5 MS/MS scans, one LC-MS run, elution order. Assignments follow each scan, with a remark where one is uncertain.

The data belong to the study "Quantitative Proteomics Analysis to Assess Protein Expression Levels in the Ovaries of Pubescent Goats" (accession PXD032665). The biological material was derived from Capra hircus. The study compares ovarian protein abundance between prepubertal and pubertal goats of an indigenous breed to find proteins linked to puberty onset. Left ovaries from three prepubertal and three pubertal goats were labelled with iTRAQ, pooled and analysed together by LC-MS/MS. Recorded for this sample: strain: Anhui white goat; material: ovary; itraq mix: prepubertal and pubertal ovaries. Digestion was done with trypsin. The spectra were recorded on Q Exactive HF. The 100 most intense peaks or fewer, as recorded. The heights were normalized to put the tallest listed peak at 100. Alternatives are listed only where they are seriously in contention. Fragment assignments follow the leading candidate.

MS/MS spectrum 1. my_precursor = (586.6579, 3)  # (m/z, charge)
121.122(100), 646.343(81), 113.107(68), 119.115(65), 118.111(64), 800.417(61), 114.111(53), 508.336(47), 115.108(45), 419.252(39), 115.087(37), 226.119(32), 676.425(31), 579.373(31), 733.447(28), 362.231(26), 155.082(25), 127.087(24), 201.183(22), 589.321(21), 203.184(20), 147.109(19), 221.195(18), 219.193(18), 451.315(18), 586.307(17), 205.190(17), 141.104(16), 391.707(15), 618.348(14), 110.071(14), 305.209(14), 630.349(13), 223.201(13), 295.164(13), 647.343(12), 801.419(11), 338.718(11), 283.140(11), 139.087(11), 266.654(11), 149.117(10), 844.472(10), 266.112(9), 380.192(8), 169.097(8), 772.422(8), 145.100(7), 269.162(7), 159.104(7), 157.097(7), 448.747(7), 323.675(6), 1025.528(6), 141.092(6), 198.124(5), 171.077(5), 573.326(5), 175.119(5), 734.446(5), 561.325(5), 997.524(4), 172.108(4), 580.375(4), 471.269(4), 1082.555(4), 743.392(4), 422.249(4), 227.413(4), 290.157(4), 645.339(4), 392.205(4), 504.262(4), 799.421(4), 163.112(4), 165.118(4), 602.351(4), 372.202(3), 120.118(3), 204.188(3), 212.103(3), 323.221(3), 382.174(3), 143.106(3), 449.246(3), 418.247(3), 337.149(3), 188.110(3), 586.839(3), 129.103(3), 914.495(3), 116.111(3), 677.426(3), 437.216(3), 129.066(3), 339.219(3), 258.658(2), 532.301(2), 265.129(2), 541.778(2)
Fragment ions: reporter at 113.11, reporter at 114.11, reporter at 115.11, reporter at 116.11, reporter at 118.11, reporter at 119.12, reporter at 120.12, reporter at 121.12, int GP-CO at 127.09, int AG at 129.07, int GP at 155.08, int PA at 169.10, int GP[+15.9949] at 171.08, int PQ-CO at 198.12, int GGP at 212.10, int PQ at 226.12, int GPQ at 283.14, whole tag at 305.21, y(4)++ at 338.72, y(4)++ isotope at 339.22, b(1) at 362.23, int PGPQ at 380.19, b(2) at 419.25, y(1) at 451.32, y(7)-NH3++ at 471.27, y(2) at 508.34, b(3) at 532.30, a(4) at 561.33, y(3) at 579.37, y(3) isotope at 580.38, b(4) at 589.32, a(5) at 618.35, b(5) at 646.34, b(5) isotope at 647.34, y(4) at 676.43, y(4) isotope at 677.43, y(5) at 733.45, y(5) isotope at 734.45, b(6) at 743.39, a(7) at 772.42, b(7) at 800.42, b(7) isotope at 801.42, y(6)-NH3 at 844.47, b(9) at 1025.53, b(10) at 1082.56
Peptide call: [+304.2054]-GGP[+15.9949]GGPGPQGPAGK[+304.2054] 0.90
Theoretical neutral mass: 1756.9682 Da

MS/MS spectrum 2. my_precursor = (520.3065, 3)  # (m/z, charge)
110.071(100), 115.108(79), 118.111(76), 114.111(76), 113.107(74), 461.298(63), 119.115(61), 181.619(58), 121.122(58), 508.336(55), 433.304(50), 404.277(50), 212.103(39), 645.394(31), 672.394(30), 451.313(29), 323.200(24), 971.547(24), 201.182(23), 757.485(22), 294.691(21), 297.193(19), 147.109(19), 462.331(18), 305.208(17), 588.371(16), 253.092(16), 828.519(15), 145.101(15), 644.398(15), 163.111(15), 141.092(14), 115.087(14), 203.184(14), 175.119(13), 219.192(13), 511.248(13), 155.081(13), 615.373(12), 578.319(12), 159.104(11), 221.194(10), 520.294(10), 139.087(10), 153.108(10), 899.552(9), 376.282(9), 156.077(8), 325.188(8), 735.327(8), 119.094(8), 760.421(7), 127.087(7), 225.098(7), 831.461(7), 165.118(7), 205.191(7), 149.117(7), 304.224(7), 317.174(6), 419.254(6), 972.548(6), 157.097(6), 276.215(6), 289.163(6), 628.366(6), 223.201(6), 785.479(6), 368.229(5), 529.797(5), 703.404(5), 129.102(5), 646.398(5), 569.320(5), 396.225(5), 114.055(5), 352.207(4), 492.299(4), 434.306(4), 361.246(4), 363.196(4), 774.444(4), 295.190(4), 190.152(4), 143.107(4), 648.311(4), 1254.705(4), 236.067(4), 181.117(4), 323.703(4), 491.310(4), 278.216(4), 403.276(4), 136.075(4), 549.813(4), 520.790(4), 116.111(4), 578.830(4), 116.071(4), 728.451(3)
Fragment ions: immonium H at 110.07, reporter at 113.11, reporter at 114.11, reporter at 115.11, reporter at 116.11, reporter at 118.11, reporter at 119.12, reporter at 121.12, int PGG at 212.10, y(2)++ at 294.69, y(2)++ isotope at 295.19, whole tag at 305.21, int PGGL at 325.19, a(1) at 376.28, b(1) at 404.28, y(1)-H2O at 433.30, y(1)-H2O isotope at 434.31, y(1) at 451.31, y(7)++ at 529.80, y(8)-H2O++ at 569.32, y(8)++ at 578.32, y(2) at 588.37, b(4) at 615.37, b(5) at 728.45, y(3) at 760.42, y(4) at 831.46, b(7) at 971.55, b(7) isotope at 972.55
Peptide call: [+304.2054]-VPGGLAD[+57.0215]HK[+304.2054] 0.35; else [+304.2054]-VPGGLADH[+57.0215]K[+304.2054] 0.25
Localization is not certain.

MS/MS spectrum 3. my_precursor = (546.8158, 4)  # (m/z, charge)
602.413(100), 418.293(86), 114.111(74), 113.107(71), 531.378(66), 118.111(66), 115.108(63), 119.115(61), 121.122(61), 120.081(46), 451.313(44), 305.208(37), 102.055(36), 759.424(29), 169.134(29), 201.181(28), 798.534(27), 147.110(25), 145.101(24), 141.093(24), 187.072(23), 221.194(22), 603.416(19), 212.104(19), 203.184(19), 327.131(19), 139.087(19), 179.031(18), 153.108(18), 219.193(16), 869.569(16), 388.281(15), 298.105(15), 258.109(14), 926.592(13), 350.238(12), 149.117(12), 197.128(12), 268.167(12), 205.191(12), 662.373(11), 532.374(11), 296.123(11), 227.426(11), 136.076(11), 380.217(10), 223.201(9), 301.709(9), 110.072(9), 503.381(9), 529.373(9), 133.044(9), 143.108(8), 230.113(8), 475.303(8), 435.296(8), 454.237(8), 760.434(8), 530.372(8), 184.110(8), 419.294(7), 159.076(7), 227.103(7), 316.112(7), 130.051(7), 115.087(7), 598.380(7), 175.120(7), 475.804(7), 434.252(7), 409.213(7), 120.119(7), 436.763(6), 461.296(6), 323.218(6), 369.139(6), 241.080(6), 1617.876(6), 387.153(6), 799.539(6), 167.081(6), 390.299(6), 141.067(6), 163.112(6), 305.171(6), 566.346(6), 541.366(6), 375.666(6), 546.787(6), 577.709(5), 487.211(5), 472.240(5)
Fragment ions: immonium E at 102.06, reporter at 113.11, reporter at 114.11, reporter at 115.11, reporter at 118.11, reporter at 119.12, reporter at 120.12, reporter at 121.12, whole tag at 305.21, int GEE at 316.11, y(4)++ at 380.22, a(1) at 390.30, b(1) at 418.29, b(1) isotope at 419.29, y(5)++ at 436.76, y(1) at 451.31, a(2) at 503.38, b(2) at 531.38, b(3) at 602.41, b(3) isotope at 603.42, y(3) at 662.37, y(4) at 759.42, b(5) at 798.53, b(5) isotope at 799.54, b(6) at 869.57, b(7) at 926.59
Peptide call: [+304.2054]-LIAPVAGEEGAIPN[-17.0265]NK[+304.2054] 0.35; else [+304.2054]-LIAPVAGEEGAIPNN[-17.0265]K[+304.2054] 0.35
Localization is not certain.

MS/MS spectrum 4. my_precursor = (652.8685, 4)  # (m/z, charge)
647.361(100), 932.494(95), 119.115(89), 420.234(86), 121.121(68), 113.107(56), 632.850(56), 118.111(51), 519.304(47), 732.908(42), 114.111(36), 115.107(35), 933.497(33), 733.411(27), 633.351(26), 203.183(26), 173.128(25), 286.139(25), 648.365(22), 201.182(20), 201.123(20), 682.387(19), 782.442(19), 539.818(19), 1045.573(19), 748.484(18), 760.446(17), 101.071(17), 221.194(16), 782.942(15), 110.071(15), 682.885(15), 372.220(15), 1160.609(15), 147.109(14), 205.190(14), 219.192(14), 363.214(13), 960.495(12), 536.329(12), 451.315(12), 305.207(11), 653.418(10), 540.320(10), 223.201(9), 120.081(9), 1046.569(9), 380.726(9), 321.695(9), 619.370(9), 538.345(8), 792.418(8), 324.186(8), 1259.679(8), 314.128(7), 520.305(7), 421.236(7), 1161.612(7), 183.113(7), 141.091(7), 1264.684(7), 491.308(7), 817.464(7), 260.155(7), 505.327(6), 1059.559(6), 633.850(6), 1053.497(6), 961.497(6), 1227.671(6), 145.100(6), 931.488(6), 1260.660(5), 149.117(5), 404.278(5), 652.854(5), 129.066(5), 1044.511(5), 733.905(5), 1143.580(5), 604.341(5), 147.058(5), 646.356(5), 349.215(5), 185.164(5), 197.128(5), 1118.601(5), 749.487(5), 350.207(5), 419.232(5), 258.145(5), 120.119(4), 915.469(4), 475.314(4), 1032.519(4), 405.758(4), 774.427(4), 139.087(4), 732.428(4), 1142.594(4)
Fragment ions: immonium Q at 101.07, reporter at 113.11, reporter at 114.11, reporter at 115.11, reporter at 118.11, reporter at 119.12, reporter at 120.12, reporter at 121.12, int VT-CO at 173.13, int VT-H2O at 183.11, int VT at 201.12, int TVG at 258.15, int IGD at 286.14, b(1) at 420.23, b(1) isotope at 421.24, y(1) at 451.32, a(2) at 491.31, b(2) at 519.30, b(2) isotope at 520.31, y(2) at 538.35, y(6)++ at 539.82, y(6)++ isotope at 540.32, y(7)++ at 604.34, a(3) at 619.37, y(8)++ at 632.85, y(8)++ isotope at 633.35, y(8)++ 2nd isotope at 633.85, b(3) at 647.36, b(3) isotope at 648.37, y(9)++ at 682.39, y(9)++ isotope at 682.89, y(10)++ at 732.91, y(10)++ isotope at 733.41, y(4) at 748.48, y(4) isotope at 749.49, b(4) at 760.45, y(11)++ at 782.44, y(11)++ isotope at 782.94, b(5) at 817.46, b(6)-NH3 at 915.47, b(6) at 932.49, b(6) isotope at 933.50, b(7) at 1045.57, b(7) isotope at 1046.57, b(9)-H2O at 1227.67, y(8) at 1264.68
Peptide call: [+304.2054]-DVQIGDIVTVGEC[+71.0371]RPLSK[+304.2054] 0.75

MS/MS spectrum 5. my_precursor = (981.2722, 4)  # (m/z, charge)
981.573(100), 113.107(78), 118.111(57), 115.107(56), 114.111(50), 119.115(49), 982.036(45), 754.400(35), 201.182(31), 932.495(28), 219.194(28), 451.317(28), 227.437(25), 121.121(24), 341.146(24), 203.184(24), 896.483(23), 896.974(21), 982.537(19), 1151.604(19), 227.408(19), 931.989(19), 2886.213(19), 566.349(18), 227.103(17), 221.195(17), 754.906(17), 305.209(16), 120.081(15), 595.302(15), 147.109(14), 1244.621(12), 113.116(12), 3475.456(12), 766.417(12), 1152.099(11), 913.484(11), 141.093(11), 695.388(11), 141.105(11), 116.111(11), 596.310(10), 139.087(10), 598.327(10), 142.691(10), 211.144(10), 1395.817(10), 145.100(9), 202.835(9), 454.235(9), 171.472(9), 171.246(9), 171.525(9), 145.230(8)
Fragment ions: reporter at 113.11, reporter at 113.12, reporter at 114.11, reporter at 115.11, reporter at 116.11, reporter at 118.11, reporter at 119.12, reporter at 121.12, int PEN at 341.15, y(1) at 451.32, y(2) at 566.35, y(3) at 695.39, y(11)++ at 754.40, y(11)++ isotope at 754.91, y(4) at 766.42, b(10)++ at 896.48, y(5) at 913.48, b(11)++ at 931.99, y(14)++ at 932.50, b(15)++ at 1151.60, b(15)++ isotope at 1152.10, b(8) at 1244.62
Peptide call: [+304.2054]-SHC[+57.0215]IAEID[+14.0157]K[+304.2054]DAVPENLPPLTADFAEDK[+304.2054] 0.20; else [+304.2054]-SHC[+57.0215]IAE[+14.0157]IDK[+304.2054]DAVPENLPPLTADFAEDK[+304.2054] 0.15
Localization is not certain.